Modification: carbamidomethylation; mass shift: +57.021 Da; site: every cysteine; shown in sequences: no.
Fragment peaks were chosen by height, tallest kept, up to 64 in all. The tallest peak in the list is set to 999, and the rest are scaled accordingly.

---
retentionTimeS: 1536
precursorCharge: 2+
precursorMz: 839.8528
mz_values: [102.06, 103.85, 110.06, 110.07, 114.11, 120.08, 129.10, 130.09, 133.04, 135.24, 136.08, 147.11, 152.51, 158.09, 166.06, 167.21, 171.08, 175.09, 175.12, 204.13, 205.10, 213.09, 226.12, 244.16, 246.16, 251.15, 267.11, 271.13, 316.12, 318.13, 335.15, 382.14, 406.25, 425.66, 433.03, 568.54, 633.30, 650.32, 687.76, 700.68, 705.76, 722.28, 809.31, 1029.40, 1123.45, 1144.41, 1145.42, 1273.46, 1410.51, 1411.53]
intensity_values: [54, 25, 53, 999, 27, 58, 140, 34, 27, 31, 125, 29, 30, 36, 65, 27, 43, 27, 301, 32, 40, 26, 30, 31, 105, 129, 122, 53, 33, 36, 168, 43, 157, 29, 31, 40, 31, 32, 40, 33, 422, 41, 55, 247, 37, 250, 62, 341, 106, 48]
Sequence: (ac)-IIHEDGYSEEECR (confidence 0.99)
Mods: acetylation on the N-terminus | Chemical formula: C69H103N19O28S | Calculated mass: 1677.6941 Da | Precursor mass error: -1.8 ppm | Intensity explained: 74% | Protein: Guanine nucleotide-binding protein G(i) subunit alpha-2 (GNAI2, P04899) | Position in protein: 55-67 | Taxon: Homo sapiens | Order not shown by the fragments: I1-I2, G6-Y7
Identified fragments: imm H (110.07), y11++ (705.76), y10 (1273.46), y1 (175.12), y9 (1144.41), y8 (1029.40), y2 (335.15), b3 (406.25), internal IH (251.15), imm Y (136.08), internal HE (267.11), y11 (1410.51), y6 (809.31), imm E (102.06), internal HED (382.14), y5 (722.28), y2-NH3 (318.13), y1-NH3 (158.09), b5 (650.32), imm C(cam) (133.04)

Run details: The sample was taken from Homo sapiens. Recorded for this sample: run type: fraction series; material: post-mortem brain tissue; clinical group: dementia; fraction: ERLIC fraction 13. Proteins were subjected to digestion with trypsin. MS2 fragmentation method: HCD.